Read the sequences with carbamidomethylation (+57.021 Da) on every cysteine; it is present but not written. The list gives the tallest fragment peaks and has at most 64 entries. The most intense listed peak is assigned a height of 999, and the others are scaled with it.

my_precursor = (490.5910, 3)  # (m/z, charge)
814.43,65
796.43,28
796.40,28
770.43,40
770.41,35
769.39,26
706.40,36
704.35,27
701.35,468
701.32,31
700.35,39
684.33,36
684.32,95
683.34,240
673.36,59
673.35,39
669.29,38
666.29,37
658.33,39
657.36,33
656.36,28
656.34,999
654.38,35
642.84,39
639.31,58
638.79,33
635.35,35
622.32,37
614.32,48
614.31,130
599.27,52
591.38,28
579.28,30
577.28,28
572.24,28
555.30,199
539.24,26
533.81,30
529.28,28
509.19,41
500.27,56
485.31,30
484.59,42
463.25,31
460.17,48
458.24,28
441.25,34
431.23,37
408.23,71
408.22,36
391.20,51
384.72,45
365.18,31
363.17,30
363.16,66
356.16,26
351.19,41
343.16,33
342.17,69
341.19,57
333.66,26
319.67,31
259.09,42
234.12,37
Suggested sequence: KIEENSITFNFK [almost certain, 99%]
Elemental formula: C67H104N16O21; Mass error: -3.4 ppm; Explained intensity: 64%; Taxon: Candidatus Lokiarchaeum; Precursor neutral mass: 1468.751 Da
Ion assignments: y5-H2O++ at 319.67, b6-H2O++ at 342.17, internal TFN at 363.16, y3-NH3 at 391.20, y3 at 408.23, b8++ at 458.24, internal EENS at 460.17, precursor-H2O+++ at 484.59, b4 at 500.27, y4 at 555.30, b5 at 614.31, y5-NH3 at 639.31, y5 at 656.34, a6 at 673.35, b6-H2O at 683.34, b6-NH3 at 684.32, b6 at 701.35, b7-H2O at 796.43, b7 at 814.43

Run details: Sampled organism(s): Candidatus Lokiarchaeum ossiferum. The sample: material: formaldehyde-crosslinked cell lysate; treatment: anti-Lokiactin antibody pull-down; extract: immunoprecipitation, on-bead digest. enzyme=trypsin. The instrument was timsTOF HT.